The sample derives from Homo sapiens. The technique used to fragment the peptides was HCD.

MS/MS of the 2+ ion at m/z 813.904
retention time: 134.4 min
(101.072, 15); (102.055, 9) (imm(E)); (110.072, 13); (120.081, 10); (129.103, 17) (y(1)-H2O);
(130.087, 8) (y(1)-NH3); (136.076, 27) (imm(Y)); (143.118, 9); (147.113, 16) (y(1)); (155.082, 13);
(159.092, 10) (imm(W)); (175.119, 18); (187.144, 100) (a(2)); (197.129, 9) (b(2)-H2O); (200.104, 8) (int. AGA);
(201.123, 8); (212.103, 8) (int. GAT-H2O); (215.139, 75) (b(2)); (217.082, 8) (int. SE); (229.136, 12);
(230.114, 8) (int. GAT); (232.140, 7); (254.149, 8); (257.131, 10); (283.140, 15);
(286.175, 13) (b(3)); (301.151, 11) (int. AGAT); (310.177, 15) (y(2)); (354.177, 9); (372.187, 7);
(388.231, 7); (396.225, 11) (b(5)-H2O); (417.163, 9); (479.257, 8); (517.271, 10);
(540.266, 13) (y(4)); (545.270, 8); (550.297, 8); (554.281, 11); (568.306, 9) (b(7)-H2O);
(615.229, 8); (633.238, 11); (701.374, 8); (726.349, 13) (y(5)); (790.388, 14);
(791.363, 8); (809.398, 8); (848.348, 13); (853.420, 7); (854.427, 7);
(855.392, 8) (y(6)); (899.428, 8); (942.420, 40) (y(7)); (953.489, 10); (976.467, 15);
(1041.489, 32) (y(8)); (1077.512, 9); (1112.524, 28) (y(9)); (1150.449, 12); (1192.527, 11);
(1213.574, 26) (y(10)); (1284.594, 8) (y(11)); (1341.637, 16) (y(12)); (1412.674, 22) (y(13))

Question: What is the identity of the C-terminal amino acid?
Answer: Lysine, i.e. K.

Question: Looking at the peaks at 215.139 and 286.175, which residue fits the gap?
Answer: Gap 71.036: alanine (A), residue mass 71.037.

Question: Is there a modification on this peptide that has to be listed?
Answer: Nope.

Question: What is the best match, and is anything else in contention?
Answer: TLAGATAVSEWTEYK
ID confidence: 0.99

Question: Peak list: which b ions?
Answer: b2 and b3.